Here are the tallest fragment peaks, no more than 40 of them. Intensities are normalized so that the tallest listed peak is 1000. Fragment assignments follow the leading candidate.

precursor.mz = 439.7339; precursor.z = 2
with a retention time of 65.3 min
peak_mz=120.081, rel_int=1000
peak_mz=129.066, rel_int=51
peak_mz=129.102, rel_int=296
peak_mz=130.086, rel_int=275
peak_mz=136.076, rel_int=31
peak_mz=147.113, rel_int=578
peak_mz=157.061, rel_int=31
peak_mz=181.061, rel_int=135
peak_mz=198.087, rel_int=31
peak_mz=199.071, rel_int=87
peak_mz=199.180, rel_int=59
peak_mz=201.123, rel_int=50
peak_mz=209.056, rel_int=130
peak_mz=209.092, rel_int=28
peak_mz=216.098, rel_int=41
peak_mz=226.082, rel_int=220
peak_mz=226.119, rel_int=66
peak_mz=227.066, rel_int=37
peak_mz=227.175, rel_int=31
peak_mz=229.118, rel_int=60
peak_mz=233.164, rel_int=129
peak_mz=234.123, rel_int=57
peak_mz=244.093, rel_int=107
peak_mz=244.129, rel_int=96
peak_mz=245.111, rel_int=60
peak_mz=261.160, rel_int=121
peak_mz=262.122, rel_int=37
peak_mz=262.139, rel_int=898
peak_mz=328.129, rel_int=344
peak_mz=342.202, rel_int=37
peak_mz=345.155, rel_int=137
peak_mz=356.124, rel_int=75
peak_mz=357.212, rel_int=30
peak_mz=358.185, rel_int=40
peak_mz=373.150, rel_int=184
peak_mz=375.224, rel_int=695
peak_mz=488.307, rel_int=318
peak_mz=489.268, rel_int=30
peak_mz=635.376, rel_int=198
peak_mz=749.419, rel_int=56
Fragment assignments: [(120.081, "immonium F"), (129.102, "y1-H2O+"), (130.086, "y1-NH3+"), (147.113, "y1+"), (199.180, "int(LL-CO)"), (201.123, "int(LD-CO)"), (216.098, "a2+"), (226.082, "b2-H2O+"), (227.066, "b2-NH3+"), (227.175, "int(LL)"), (229.118, "int(LD)"), (233.164, "int(FL-CO)"), (244.093, "b2+"), (244.129, "y2-H2O+"), (245.111, "y2-NH3+"), (261.160, "int(FL)"), (262.139, "y2+"), (342.202, "int(LLD)"), (357.212, "y3-H2O+"), (373.150, "b3-H2O+"), (375.224, "y3+"), (488.307, "y4+"), (489.268, "int(FLLD)"), (635.376, "y5+"), (749.419, "y6+")]
ID: ENFLLDK
ID confidence: very strong
Mass error: -1.5 ppm; Explained intensity: 81%; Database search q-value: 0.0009; Source protein: Uncharacterized protein (AXG93_2727s1350, A0A176VBT1); Position in protein: 20-26; Organism: Marchantia polymorpha; Neutral mass: 877.453 Da

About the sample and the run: Material from Marchantia polymorpha was analysed. Digestion protease: trypsin. The instrument in this experiment was Orbitrap Exploris 480; ions were fragmented by HCD.